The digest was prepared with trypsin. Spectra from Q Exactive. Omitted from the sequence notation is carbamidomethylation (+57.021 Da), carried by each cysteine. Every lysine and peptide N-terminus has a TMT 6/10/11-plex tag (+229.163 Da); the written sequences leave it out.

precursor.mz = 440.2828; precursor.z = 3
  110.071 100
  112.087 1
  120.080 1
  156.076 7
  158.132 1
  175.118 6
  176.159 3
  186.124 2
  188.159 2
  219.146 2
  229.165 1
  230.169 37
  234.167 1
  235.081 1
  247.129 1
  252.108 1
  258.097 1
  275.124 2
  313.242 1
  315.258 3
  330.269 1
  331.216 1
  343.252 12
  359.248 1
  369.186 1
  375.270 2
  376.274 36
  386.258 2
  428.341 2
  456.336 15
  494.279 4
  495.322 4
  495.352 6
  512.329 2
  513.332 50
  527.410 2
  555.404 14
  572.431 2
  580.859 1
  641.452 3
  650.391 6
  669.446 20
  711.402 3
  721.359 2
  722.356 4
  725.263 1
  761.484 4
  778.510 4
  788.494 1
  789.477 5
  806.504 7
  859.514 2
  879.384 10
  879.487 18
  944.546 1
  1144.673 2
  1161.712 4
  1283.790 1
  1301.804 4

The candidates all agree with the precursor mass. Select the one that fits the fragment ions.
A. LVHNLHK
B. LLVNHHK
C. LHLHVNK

B, that is, LLVNHHK. Ion types: b and y; matched: 4 for A, 8 for B and 2 for C.

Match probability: 0.95
Marked peaks: {"y1": 376.274, "y2": 513.332, "y3": 650.391, "b1": 343.252, "b2": 456.336, "b3": 555.404, "b4": 669.446, "b5": 806.504, "y1-NH3": 359.248, "y2-H2O": 495.322, "b5-H2O": 788.494, "b5-NH3": 789.477, "a1": 315.258, "a2": 428.341, "a3": 527.410, "a4": 641.452, "a5": 778.510, "int HH-CO": 247.129, "int NH": 252.108, "int HH": 275.124, "H immonium": 110.071, "whole tag": 230.169}